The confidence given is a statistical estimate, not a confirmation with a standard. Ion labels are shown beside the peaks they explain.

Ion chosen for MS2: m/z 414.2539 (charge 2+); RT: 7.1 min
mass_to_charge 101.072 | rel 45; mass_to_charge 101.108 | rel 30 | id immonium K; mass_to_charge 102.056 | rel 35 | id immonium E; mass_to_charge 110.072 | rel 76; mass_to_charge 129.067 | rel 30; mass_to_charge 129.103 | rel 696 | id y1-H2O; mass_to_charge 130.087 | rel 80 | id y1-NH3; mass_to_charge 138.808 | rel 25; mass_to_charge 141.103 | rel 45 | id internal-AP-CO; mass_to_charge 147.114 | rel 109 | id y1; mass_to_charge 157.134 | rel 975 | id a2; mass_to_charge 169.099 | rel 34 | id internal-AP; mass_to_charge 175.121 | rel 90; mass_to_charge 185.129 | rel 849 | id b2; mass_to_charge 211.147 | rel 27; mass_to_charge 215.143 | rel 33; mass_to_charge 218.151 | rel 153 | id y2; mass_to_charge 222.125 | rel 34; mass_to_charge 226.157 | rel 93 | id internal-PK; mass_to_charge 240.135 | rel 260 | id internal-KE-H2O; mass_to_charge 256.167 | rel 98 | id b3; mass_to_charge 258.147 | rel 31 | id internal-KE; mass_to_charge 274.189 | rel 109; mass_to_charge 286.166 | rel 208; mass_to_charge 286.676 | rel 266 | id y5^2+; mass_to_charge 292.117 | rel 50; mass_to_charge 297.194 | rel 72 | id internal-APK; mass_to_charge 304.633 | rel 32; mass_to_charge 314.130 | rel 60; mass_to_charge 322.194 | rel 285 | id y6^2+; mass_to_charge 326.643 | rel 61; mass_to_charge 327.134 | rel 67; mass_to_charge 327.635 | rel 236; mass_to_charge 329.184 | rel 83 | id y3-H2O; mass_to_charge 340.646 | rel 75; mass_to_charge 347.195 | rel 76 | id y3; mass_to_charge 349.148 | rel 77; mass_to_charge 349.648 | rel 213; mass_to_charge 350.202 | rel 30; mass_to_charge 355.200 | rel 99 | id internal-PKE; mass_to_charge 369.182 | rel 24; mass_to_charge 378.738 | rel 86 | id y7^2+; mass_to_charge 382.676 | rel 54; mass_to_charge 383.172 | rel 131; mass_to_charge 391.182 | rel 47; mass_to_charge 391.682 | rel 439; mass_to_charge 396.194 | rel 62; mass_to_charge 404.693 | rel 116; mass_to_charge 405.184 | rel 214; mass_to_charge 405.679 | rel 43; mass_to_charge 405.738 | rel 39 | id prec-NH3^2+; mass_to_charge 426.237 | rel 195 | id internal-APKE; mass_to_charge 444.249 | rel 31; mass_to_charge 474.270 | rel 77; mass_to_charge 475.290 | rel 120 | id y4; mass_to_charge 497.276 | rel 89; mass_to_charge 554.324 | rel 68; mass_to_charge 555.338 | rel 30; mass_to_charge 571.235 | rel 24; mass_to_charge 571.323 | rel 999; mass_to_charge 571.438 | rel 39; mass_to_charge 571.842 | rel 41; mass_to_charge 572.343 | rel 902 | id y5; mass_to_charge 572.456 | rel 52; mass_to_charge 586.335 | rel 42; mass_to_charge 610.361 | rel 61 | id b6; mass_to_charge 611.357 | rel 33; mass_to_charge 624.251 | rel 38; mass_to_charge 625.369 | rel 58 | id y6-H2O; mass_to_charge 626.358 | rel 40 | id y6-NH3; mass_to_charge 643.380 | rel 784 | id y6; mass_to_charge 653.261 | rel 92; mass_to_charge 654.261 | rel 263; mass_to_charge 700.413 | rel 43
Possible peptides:
* ALAPKEAK | firm
PTMs: none | Chemical formula: C37H66N10O11 | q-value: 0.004 | Protein: Probable periplasmic serine endoprotease DegP-like (C3Y92_07075, A0A4P6HKI1) | Residues: 398-405

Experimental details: Sample details: material: cells; genotype: wild type; treatment: electron donor: methanol; dose: 20 mM; medium: sulfate basal medium with cobalt and vitamin B12; time: mid-exponential phase. Digestion of the proteins employed trypsin. Fragmentation by HCD; spectra measured on Orbitrap Exploris 480.